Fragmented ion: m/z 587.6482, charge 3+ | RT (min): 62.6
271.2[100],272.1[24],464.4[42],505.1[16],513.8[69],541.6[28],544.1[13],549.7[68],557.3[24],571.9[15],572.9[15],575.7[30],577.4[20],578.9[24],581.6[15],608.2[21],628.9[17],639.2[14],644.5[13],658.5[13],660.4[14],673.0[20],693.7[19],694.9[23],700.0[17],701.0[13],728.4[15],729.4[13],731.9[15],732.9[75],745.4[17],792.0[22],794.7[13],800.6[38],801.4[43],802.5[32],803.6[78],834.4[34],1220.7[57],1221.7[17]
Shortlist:
- [+304.2071]-AECPELSADLRPR 0.99
Modifications: a TMTpro tag on the N-terminus; Chemical formula: C68[13C]7H126N20[15N]2O24S; Mass error: +0.9 ppm; Matched intensity: 36%; Bond coverage: 6 of 12; Observed mass: 1759.923 Da
Fragment assignments: 541.6 (y4) | 271.2 (y4 2+) | 464.4 (y8 2+) | 577.4 (y10 2+) | 628.9 (y11 2+) | 693.7 (y12 2+) | 505.1 (b2) | 608.2 (b3) | 834.4 (b5) | 1220.7 (b9) | 745.4 (b11 2+) | 658.5 (b10-H2O 2+) | 581.6 (parent-H2O 3+) | 1221.7 (b9 isotope)

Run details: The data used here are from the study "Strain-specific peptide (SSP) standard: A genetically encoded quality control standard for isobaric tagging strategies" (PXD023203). Sample origin: Mus musculus. Sample details: material: liver; mixed channels: liver from 8 mouse strains (129S1/SvImJ, A/J, C57BL/6J, CAST/EiJ, NOD/ShiLtJ, NZO/HlLtJ, PWK/PhJ, WSB/EiJ). Proteolytic enzyme: trypsin. MS instrument: Orbitrap Eclipse | fragmentation: CID. Expect fragment mass errors of up to 0.5 m/z.